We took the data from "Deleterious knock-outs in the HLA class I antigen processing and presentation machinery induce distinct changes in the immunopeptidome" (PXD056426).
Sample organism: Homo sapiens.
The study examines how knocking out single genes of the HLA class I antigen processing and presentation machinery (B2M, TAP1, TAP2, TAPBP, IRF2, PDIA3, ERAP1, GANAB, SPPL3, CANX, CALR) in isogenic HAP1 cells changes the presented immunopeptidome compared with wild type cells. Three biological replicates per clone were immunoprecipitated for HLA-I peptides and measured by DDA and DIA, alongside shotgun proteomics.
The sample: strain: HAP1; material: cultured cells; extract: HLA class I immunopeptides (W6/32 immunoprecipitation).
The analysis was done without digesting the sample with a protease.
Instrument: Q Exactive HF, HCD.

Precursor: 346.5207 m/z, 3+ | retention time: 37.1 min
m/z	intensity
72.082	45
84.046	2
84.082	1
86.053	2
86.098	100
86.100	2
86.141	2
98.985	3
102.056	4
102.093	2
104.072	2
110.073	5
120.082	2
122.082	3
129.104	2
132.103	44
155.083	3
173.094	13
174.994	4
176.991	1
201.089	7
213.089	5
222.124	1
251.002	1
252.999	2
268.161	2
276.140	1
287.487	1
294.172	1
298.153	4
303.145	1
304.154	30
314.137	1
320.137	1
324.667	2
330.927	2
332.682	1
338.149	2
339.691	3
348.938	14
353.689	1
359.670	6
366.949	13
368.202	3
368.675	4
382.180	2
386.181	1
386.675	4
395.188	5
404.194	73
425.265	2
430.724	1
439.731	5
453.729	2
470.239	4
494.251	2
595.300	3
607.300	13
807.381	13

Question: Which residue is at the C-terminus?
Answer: L/I, leucine or isoleucine.

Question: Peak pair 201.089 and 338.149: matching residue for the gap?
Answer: Observed 137.060, residue mass 137.059, matched to histidine (H).

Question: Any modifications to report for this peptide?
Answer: No, nothing to report.

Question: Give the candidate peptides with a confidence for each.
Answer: AEHRTPDVL
Match probability: 99%

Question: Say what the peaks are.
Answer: imm L/I (86.098), b7++ (404.194), imm V (72.082), y1 (132.103), a2 (173.094), b7 (807.381), b2 (201.089), internal-PD (213.089), b7-H2O++ (395.188), imm H (110.073), imm E (102.056), internal-RTPD (470.239), b5++ (298.153), b5 (595.300), b8++ (453.729), b4 (494.251), b3 (338.149), imm E-H2O (84.046), internal-TPD (314.137), b3-H2O (320.137), internal-HR (294.172)

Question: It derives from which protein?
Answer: Stress-induced-phosphoprotein 1 (STIP1, P31948), residues 328 to 336.